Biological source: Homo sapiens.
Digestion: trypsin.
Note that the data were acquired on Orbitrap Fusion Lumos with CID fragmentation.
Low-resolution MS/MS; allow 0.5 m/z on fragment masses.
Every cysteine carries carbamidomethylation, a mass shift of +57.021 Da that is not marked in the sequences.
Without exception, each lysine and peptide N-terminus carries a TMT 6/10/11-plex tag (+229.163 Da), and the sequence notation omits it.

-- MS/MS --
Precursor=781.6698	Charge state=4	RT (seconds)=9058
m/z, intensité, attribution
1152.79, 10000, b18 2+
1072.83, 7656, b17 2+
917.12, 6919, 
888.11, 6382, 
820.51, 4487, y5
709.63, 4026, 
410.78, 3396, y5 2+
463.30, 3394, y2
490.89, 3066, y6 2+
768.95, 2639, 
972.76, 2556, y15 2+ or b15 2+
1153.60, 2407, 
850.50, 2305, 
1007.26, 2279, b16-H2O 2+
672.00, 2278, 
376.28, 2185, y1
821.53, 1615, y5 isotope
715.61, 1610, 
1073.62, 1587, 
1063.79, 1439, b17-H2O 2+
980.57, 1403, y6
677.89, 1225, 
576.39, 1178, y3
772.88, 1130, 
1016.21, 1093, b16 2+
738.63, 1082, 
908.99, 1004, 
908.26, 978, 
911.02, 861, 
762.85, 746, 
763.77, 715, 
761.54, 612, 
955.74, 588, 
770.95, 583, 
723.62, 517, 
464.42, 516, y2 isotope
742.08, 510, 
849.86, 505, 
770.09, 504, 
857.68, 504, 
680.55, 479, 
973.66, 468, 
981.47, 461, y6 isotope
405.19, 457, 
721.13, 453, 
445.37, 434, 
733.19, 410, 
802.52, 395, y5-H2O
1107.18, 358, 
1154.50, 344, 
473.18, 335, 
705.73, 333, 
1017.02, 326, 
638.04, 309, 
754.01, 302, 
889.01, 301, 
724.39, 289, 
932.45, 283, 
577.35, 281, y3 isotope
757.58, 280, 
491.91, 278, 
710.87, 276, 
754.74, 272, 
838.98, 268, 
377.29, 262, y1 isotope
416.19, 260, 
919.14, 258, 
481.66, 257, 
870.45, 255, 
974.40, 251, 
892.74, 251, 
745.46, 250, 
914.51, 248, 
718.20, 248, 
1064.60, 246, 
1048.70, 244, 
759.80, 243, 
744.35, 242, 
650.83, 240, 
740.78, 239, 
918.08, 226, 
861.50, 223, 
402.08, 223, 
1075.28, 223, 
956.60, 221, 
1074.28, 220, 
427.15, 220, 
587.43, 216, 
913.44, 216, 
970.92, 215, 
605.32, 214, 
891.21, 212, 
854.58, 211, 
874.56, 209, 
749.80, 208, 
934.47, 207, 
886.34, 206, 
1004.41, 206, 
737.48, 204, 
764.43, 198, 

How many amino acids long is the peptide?
Its length is 23 residues.

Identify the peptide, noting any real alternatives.
ESFFPLTEGNLHTIQSLCPFLSK
Confidence: 99%
Runners-up: nothing close

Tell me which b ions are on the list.
b16, b17 and b18.

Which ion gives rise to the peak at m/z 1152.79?
That's b18 2+ at m/z 1152.79, in other words the first 18 residues (ESFFPLTEGNLHTIQSLC), charge 2+.

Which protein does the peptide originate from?
E3 ubiquitin-protein ligase listerin (LTN1, O94822), residues 1114 to 1136.

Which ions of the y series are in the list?
y1, y2, y3, y5 and y6.